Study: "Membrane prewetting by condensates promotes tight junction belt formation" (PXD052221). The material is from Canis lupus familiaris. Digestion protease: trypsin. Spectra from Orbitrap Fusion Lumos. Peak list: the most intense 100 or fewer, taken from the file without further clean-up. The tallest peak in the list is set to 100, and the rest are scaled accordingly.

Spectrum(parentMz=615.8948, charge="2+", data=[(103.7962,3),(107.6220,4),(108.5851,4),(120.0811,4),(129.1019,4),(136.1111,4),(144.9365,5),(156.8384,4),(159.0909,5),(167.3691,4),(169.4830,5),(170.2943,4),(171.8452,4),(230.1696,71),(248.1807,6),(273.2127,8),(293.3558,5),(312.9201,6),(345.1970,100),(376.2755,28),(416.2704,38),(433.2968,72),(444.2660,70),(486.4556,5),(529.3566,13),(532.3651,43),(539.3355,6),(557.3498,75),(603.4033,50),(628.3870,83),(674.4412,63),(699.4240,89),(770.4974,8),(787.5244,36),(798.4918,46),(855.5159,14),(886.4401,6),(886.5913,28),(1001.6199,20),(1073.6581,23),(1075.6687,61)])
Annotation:
  230.1696 cleaved tag
  345.1970 b(1)
  376.2755 y(1)
  416.2704 a(2)
  433.2968 y(2)
  444.2660 b(2)
  529.3566 a(3)
  532.3651 y(3)
  539.3355 b(3)-H2O
  557.3498 b(3)
  603.4033 y(4)
  628.3870 b(4)
  674.4412 y(5)
  699.4240 b(5)
  770.4974 y(6)-NH3
  787.5244 y(6)
  798.4918 b(6)
  855.5159 b(7)
  886.5913 y(7)
Plausible peptides: {"(tmt)-DVLAAVGK(tmt)": "99%"}
PTMs: a TMT 6/10/11-plex tag on the N-terminus and a TMT 6/10/11-plex tag on K8
Monoisotopic mass: 1229.7749 Da
Mass error: +0.1 ppm
Intensity explained: 83%
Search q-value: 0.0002
From protein: Dehydrogenase/reductase SDR family member 7B (DHRS7B, A0A8I3S5J9)
Residues: 350-357
Taxon: Canis lupus